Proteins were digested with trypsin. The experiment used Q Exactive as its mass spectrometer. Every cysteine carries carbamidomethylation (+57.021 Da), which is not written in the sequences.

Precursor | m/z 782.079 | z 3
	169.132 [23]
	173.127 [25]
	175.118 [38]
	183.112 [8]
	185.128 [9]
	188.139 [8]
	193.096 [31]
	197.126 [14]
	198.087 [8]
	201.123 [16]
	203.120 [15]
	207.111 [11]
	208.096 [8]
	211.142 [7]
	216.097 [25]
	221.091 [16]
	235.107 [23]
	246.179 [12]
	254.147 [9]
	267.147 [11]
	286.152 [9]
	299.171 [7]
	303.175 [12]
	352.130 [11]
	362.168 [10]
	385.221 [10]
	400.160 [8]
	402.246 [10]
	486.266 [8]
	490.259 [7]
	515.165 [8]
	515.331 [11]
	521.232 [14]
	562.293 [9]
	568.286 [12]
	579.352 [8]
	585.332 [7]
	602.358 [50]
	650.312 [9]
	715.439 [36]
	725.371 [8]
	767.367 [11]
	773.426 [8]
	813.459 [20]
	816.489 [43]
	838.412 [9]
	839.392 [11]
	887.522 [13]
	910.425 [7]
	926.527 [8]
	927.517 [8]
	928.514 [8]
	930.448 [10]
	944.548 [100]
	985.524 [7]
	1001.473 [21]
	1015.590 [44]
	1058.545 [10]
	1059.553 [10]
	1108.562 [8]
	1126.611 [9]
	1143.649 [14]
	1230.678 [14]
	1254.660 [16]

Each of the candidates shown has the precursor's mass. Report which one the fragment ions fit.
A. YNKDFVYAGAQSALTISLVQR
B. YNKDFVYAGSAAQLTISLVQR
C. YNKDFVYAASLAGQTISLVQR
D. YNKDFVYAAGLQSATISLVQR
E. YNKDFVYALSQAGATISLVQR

E fits best. Counting the matched b and y ions gives 11 for A, 11 for B, 12 for C, 12 for D and 16 for E.

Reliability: 0.99
Peak identities:
173.127  int(LS-CO)
175.118  y1
183.112  int(LS-H2O)
185.128  int(AL)
198.087  int(SQ-H2O)
201.123  int(LS)
207.111  int(YA-CO)
216.097  int(SQ)
235.107  int(YA)
286.152  y2-NH3
303.175  y2
362.168  int(DFV)
385.221  y3-NH3
402.246  y3
515.331  y4
521.232  b4
585.332  y5-NH3
602.358  y5
715.439  y6
767.367  b6
816.489  y7
887.522  y8
926.527  y9-H2O
927.517  y9-NH3
928.514  y9-NH3 isotope
930.448  b7
944.548  y9
1001.473  b8
1015.590  y10
1126.611  y11-NH3
1143.649  y11
1230.678  y12